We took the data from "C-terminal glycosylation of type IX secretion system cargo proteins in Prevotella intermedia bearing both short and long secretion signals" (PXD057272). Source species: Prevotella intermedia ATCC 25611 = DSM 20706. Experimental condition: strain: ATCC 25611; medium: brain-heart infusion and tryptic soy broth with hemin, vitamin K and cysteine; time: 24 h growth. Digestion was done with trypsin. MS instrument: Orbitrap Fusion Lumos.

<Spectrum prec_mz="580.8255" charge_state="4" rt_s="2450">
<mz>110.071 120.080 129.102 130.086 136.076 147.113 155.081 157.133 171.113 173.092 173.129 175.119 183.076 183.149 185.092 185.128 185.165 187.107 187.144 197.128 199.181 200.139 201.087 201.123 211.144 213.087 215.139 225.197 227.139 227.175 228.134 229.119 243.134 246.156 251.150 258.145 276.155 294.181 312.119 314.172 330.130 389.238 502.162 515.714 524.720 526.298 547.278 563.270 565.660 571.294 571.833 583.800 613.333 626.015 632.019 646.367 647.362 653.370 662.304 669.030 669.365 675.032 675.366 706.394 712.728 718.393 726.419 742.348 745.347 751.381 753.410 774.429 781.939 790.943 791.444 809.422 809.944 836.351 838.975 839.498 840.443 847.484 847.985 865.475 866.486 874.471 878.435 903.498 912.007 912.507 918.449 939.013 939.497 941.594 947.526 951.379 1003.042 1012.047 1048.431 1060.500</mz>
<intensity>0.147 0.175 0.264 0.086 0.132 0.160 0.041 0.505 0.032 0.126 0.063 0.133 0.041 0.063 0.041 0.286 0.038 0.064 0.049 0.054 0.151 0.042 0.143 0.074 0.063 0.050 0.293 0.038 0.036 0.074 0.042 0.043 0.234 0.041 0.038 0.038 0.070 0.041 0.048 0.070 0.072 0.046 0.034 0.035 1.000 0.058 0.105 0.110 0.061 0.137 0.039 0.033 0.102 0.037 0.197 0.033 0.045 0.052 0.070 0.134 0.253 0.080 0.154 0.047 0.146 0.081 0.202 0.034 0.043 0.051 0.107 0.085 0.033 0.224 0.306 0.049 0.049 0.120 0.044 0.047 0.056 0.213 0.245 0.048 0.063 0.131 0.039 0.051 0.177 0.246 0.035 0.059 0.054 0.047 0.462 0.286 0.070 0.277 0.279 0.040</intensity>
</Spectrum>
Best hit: ALIEAELEAQRKEIISHLEK
P(correct): 99%
Close rivals: none in contention
PTMs: none
Precursor mass error: -3.0 ppm
Peaks accounted for:
147.113: y1
276.155: y2
389.238: y3
526.298: y4
613.333: y5
726.419: y6
839.498: y7
790.943: y13²⁺
847.484: y14²⁺
912.007: y15²⁺
947.526: y16²⁺
632.019: y16³⁺
1012.047: y17²⁺
675.032: y17³⁺
712.728: y18³⁺
185.128: b2
129.102: y1-H2O
130.086: y1-NH3
258.145: y2-H2O
781.939: y13-H2O²⁺
838.975: y14-NH3²⁺
903.498: y15-NH3²⁺
939.013: y16-NH3²⁺
1003.042: y17-H2O²⁺
157.133: a2
312.119: internal EAE-H2O
314.172: internal IEA
330.130: internal EAE
110.071: H immonium
675.366: y17³⁺ M+1
791.444: y13²⁺ M+1
847.985: y14²⁺ M+1
912.507: y15²⁺ M+1